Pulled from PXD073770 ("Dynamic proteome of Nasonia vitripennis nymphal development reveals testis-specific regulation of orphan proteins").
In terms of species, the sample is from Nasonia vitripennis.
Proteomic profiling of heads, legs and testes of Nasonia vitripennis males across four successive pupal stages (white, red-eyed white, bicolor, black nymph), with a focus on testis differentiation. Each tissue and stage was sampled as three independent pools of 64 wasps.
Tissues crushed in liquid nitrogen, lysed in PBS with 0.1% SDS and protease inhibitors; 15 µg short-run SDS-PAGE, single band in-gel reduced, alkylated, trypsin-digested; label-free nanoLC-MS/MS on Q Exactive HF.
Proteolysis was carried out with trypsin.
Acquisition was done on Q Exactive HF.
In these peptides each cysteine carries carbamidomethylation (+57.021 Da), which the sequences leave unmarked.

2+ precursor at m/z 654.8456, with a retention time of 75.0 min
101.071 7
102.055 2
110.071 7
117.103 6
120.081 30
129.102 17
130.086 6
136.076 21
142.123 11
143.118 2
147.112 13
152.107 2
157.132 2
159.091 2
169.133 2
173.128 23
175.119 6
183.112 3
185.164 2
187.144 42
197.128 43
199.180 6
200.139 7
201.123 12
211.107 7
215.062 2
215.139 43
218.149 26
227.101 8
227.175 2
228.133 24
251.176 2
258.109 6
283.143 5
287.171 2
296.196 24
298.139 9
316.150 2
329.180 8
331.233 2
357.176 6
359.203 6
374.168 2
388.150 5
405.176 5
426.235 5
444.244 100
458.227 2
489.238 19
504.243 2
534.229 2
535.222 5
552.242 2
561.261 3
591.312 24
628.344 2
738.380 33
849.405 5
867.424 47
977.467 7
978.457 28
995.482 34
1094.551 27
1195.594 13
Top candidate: ITVQEFFPEAK
Confidence: 99%
Other candidates: none
Modifications: none
Bonds covered: 9 of 10
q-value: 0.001
Protein match: Menorin-like domain-containing protein (100115541, A0A7M7ILL9)
Residues: 22-32
Organism: Nasonia vitripennis
Neutral mass: 1307.677 Da
Cleavage: one end was not made by the enzyme
Order taken from the database: P8-E9
Fragment annotation: {"Q immonium": 101.071, "E immonium": 102.055, "F immonium": 120.081, "y1-18": 129.102, "y1-17": 130.086, "y1": 147.112, "a2": 187.144, "b2-18": 197.128, "y2-18": 200.139, "y2-17": 201.123, "b2": 215.139, "y2": 218.149, "int(PE)": 227.101, "int(VQ)": 228.133, "int(QE)": 258.109, "b3-18": 296.196, "int(PEA)": 298.139, "y3-18": 329.180, "int(VQE)": 357.176, "int(FPE)": 374.168, "int(QEF)": 405.176, "y4-18": 426.235, "y4": 444.244, "int(TVQE)": 458.227, "y8-18^2": 489.238, "int(VQEF)": 504.243, "int(QEFF)": 552.242, "y5": 591.312, "y6": 738.380, "y7-18": 849.405, "y7": 867.424, "y8-18": 977.467, "y8-17": 978.457, "y8": 995.482, "y9": 1094.551, "y10": 1195.594}